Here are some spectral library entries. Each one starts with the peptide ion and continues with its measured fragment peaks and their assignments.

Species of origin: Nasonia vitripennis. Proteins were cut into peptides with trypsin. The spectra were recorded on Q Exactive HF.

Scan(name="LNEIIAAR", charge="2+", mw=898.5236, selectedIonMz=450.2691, mz=[70.066, 72.081, 84.045, 84.081, 86.097, 87.056, 102.055, 110.071, 115.087, 120.081, 129.102, 130.086, 136.076, 141.102, 143.082, 143.118, 147.113, 155.118, 158.092, 166.086, 173.129, 175.119, 183.113, 196.144, 197.128, 199.180, 200.139, 211.108, 214.155, 216.098, 224.139, 228.134, 229.134, 235.143, 244.092, 246.127, 246.156, 247.110, 285.193, 312.153, 317.193, 327.719, 340.149, 345.217, 357.176, 369.227, 386.167, 398.214, 407.229, 425.240, 430.277, 440.272, 513.312, 531.322, 543.360, 569.373, 600.350, 627.381, 636.337, 641.342, 654.431, 656.409, 672.404, 786.448], intensity=[336, 253, 46, 97, 999, 27, 42, 77, 51, 108, 198, 64, 107, 35, 37, 39, 129, 29, 37, 179, 28, 184, 110, 61, 69, 30, 60, 126, 76, 35, 27, 247, 31, 43, 85, 77, 36, 46, 32, 63, 169, 39, 57, 30, 145, 35, 66, 32, 47, 123, 469, 48, 29, 29, 220, 41, 40, 28, 29, 41, 156, 53, 242, 69], ann=["", "", "imm(E-H2O)", "", "imm(L/I)", "imm(N)", "imm(E)", "", "AA-CO internal", "", "", "", "", "", "AA internal", "", "", "", "y1-NH3", "", "", "y1", "", "", "", "", "a2", "b2-NH3", "", "NE-CO internal", "", "b2", "", "", "NE internal", "", "y2", "", "", "", "y3", "", "b3-NH3", "", "b3", "", "", "", "", "", "y4", "", "", "", "y5", "", "", "", "", "", "", "", "y6", "y7"])
P(correct): 99%

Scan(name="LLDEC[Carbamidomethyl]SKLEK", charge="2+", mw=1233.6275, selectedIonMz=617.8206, mz=[86.097, 101.071, 102.055, 110.071, 120.081, 129.102, 130.086, 133.043, 136.075, 147.112, 171.112, 175.119, 186.123, 199.180, 200.139, 201.123, 227.175, 229.117, 240.134, 244.165, 245.077, 258.144, 276.155, 283.143, 302.500, 311.137, 342.201, 389.240, 405.107, 438.221, 447.222, 504.735, 517.333, 532.273, 552.268, 561.279, 575.271, 586.785, 604.362, 693.304, 733.318, 764.397, 765.391, 776.353, 779.369, 807.331, 808.333, 844.358, 862.368, 875.431, 893.439, 922.359, 923.355, 935.480, 941.455, 959.483, 975.470, 982.408, 990.451, 1008.464, 1070.434, 1088.530, 1121.545, 1122.562], intensity=[942, 31, 74, 91, 173, 539, 156, 24, 515, 312, 25, 93, 27, 999, 29, 30, 304, 24, 27, 88, 27, 81, 78, 277, 22, 30, 113, 58, 26, 28, 26, 234, 25, 27, 100, 312, 25, 21, 93, 31, 68, 136, 28, 35, 27, 24, 65, 23, 106, 31, 175, 90, 235, 60, 23, 26, 26, 22, 65, 804, 27, 33, 122, 58], ann=["imm(L/I)", "", "imm(E)", "", "", "y1-H2O", "y1-NH3", "imm(C(cam))", "", "y1", "", "", "", "a2", "", "LD-CO internal", "b2", "LD internal", "", "", "DE internal", "y2-H2O", "y2", "", "", "", "b3", "y3", "DEC[Carbamidomethyl] internal", "y7-H2O++", "y7++", "y8++", "y4", "", "y9-H2O++", "y9++", "", "", "y5", "", "", "y6", "", "", "", "", "", "", "", "y7-H2O", "y7", "", "", "", "", "b8", "", "", "y8-H2O", "y8", "", "b9", "y9", ""])
P(correct): 99%

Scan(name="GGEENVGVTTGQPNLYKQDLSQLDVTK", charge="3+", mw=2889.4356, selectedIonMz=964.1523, mz=[214.119, 241.081, 244.092, 248.160, 259.092, 287.134, 298.139, 325.187, 343.161, 347.228, 355.121, 373.134, 388.182, 422.164, 427.183, 434.129, 440.176, 442.154, 452.140, 462.255, 469.165, 470.151, 487.176, 526.263, 541.223, 544.275, 551.207, 558.248, 568.231, 569.219, 575.341, 586.245, 626.237, 643.266, 703.396, 707.302, 724.326, 725.311, 742.338, 790.435, 881.471, 903.514, 936.989, 974.012, 1018.531, 1024.537, 1066.543, 1075.059, 1124.595, 1126.071, 1129.562, 1144.115, 1144.593, 1146.595, 1153.110, 1155.078, 1202.643, 1229.630, 1259.655, 1274.698, 1415.710, 1437.753, 1515.770, 1761.934], intensity=[42, 56, 169, 128, 49, 35, 34, 38, 41, 108, 56, 95, 40, 40, 64, 36, 52, 42, 62, 102, 40, 177, 98, 40, 153, 44, 87, 77, 43, 255, 61, 278, 77, 36, 38, 38, 34, 94, 69, 85, 373, 102, 52, 152, 83, 183, 80, 562, 128, 48, 52, 66, 152, 110, 999, 85, 182, 35, 84, 113, 38, 108, 42, 270], ann=["NV internal", "EE-H2O internal", "b3", "y2", "EE internal", "TGQ internal", "", "PNL internal", "ENV internal", "y3", "b4-H2O", "b4", "TTGQ internal", "", "", "", "", "", "", "y4", "b5-H2O", "b5-NH3", "b5", "", "", "", "", "a6", "b6-H2O", "b6-NH3", "y5", "b6", "b7-NH3", "b7", "y6", "", "b8-H2O", "b8-NH3", "b8", "y7", "y15++", "y8", "y16-NH3++", "y17++", "y9", "y18++", "y19-NH3++", "y19++", "y20++", "", "y10-NH3", "", "y21-NH3++", "y10", "y21++", "", "y22++", "", "y23++", "y11", "", "y12", "", "y15"])
P(correct): 99%

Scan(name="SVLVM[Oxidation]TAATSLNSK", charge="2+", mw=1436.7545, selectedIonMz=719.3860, mz=[102.055, 110.072, 120.081, 129.102, 130.086, 136.076, 147.113, 159.113, 166.062, 166.086, 175.119, 183.112, 185.165, 187.108, 201.123, 211.108, 213.160, 215.140, 229.118, 234.144, 237.134, 247.111, 249.090, 255.170, 258.109, 269.106, 300.191, 348.191, 360.195, 399.262, 511.252, 514.266, 520.257, 544.319, 548.309, 560.786, 562.801, 569.793, 600.352, 618.340, 627.344, 649.354, 659.345, 712.719, 713.054, 713.383, 772.429, 791.426, 892.474, 901.474, 955.516, 957.499, 963.522, 975.509, 994.492, 1012.508, 1014.558, 1016.505, 1018.534, 1021.499, 1039.509, 1074.578, 1138.571, 1251.652], intensity=[120, 208, 105, 699, 95, 213, 185, 483, 103, 113, 127, 179, 272, 918, 442, 94, 168, 133, 126, 159, 87, 140, 86, 124, 87, 213, 999, 193, 133, 158, 215, 82, 160, 231, 196, 87, 265, 122, 86, 140, 99, 331, 237, 97, 104, 114, 266, 492, 709, 383, 82, 80, 205, 418, 87, 103, 211, 93, 89, 120, 745, 150, 245, 97], ann=["", "", "", "y1-H2O", "y1-NH3", "", "y1", "a2", "", "", "", "SL-H2O internal", "VL-CO internal", "b2", "SL internal", "", "VL internal", "", "", "y2", "", "VM[Oxidation] internal", "M[Oxidation]T internal", "", "", "", "b3", "y3", "LVM[Oxidation] internal", "b4", "y10-H2O++", "", "y10++", "", "y5", "y11-H2O++", "", "y11++", "", "", "", "y6", "", "", "", "", "", "y8", "y9", "", "", "", "", "y10-CH4SO", "", "", "", "", "", "y10-H2O", "y10", "y11-CH4SO", "y11", "y12"])
P(correct): 99%

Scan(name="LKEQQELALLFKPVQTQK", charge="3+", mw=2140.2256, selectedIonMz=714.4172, mz=[147.113, 173.128, 175.119, 187.143, 201.122, 215.138, 218.149, 233.164, 240.096, 242.148, 242.185, 249.090, 258.107, 258.142, 262.085, 276.169, 314.204, 333.121, 358.122, 413.208, 456.288, 471.199, 499.280, 585.337, 634.786, 635.289, 676.717, 677.054, 687.384, 700.398, 705.892, 732.358, 739.383, 769.397, 782.411, 787.407, 806.406, 818.413, 821.970, 828.502, 829.486, 845.444, 868.410, 869.455, 940.505, 950.527, 952.590, 958.526, 967.474, 975.565, 981.441, 982.468, 996.490, 997.539, 1053.597, 1088.646, 1094.554, 1109.566, 1110.555, 1165.591, 1166.667, 1201.701, 1213.613, 1313.727], intensity=[271, 125, 334, 524, 161, 294, 124, 144, 138, 132, 254, 240, 164, 122, 295, 137, 127, 217, 156, 136, 122, 160, 197, 261, 214, 233, 146, 225, 172, 999, 255, 198, 194, 403, 140, 310, 124, 193, 146, 246, 123, 195, 222, 175, 304, 327, 122, 180, 138, 358, 269, 162, 196, 664, 332, 218, 127, 195, 136, 243, 272, 130, 272, 124], ann=["y1", "", "", "", "", "", "", "", "", "", "b2", "", "", "y2-NH3", "", "", "", "", "", "", "", "", "b4", "y5-H2O", "", "", "y17+++", "y17+++ isotope", "", "y6", "", "", "", "", "", "", "", "", "y14++", "y7", "", "", "", "b7", "b8", "y16++", "", "y8-NH3", "", "y8", "", "", "", "", "b9", "y9", "", "", "", "", "b10", "", "", "b11"])
P(correct): 99%